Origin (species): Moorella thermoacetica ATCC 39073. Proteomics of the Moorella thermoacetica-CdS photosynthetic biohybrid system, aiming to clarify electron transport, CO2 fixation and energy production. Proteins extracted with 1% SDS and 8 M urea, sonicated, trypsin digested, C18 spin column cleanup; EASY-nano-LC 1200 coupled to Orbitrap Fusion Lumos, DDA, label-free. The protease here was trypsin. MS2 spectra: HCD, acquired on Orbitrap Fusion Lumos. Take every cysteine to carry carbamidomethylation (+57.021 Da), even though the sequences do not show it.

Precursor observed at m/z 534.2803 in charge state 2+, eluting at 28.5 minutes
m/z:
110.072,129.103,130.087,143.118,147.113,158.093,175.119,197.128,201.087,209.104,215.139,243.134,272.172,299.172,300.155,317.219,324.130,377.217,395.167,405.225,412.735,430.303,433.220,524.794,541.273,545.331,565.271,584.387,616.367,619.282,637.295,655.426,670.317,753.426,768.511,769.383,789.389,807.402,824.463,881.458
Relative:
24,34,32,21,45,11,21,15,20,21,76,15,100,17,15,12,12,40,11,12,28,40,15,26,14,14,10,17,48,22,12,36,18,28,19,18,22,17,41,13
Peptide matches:
- GLQVEGPDPR [99%]
Modifications: none
Chemical formula: C45H74N14O16
Calculated mass: 1066.5407 Da
Precursor error: +5.0 ppm
Share of listed intensity explained: 22%
Annotated peaks:
143.118	a2
158.093	y1-NH3
175.119	y1
272.172	y2
299.172	b3
541.273	y5
670.317	y6
769.383	y7